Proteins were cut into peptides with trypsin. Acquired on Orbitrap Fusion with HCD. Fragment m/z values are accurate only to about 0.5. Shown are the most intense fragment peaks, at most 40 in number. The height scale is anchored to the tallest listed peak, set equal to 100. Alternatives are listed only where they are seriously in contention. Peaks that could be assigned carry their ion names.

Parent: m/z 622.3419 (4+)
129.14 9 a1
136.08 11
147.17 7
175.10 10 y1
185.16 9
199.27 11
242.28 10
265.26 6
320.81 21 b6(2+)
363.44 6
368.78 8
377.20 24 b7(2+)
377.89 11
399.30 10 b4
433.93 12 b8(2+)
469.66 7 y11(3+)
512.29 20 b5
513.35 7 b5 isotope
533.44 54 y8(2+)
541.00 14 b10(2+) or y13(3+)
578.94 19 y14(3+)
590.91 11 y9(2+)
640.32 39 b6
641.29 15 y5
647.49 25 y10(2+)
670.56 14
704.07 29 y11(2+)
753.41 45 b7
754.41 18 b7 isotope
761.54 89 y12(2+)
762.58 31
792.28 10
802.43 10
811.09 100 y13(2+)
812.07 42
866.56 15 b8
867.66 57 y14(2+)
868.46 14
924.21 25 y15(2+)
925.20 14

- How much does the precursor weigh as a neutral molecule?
  2485.338 Da; that is (m/z − 1.00728) times 4.

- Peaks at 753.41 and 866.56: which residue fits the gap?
  Spacing 113.15 -> leucine or isoleucine (L/I), residue mass 113.08.

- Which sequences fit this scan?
    RQGGIQLLVDLLDHRMTEVHR - 99%

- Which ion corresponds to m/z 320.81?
  m/z 320.81: b6(2+), the first 6 residues (RQGGIQ), charge 2+.

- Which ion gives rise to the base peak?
  Assignment for m/z 811.09: y13(2+), i.e. the last 13 residues (VDLLDHRMTEVHR), charge 2+.